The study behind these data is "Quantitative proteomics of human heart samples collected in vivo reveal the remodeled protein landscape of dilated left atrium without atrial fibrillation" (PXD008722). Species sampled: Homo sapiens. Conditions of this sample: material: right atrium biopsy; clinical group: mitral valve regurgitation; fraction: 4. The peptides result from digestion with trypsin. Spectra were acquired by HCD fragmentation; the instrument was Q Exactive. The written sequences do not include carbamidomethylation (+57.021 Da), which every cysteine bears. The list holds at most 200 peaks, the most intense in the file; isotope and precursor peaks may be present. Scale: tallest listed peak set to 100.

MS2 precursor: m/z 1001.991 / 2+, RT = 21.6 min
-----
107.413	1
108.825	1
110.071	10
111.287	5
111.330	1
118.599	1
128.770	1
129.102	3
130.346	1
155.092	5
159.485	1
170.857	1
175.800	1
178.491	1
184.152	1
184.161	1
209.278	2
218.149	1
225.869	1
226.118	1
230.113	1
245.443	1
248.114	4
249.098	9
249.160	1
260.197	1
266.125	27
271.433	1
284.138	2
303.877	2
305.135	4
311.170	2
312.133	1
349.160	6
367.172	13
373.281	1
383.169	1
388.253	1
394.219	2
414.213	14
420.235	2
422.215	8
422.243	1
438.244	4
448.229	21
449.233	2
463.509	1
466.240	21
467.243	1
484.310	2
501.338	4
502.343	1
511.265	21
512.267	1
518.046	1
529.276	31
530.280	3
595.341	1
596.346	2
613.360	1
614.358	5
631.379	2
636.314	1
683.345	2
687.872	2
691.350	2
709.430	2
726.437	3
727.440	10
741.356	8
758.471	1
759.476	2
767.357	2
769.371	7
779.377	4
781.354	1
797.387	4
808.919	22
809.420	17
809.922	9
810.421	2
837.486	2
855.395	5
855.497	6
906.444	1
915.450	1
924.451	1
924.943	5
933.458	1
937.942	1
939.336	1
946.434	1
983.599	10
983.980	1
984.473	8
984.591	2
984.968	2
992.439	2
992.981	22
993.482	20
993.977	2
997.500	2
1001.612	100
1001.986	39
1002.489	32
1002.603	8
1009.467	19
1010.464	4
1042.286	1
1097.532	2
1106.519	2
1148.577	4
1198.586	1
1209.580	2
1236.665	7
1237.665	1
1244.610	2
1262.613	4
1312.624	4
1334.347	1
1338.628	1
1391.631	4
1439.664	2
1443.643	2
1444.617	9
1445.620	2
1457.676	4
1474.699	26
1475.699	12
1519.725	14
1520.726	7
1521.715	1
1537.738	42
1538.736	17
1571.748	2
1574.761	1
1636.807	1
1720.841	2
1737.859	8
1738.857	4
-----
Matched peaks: no ion series assigned
Candidate sequences: no confident match
Precursor neutral mass: 2001.967 Da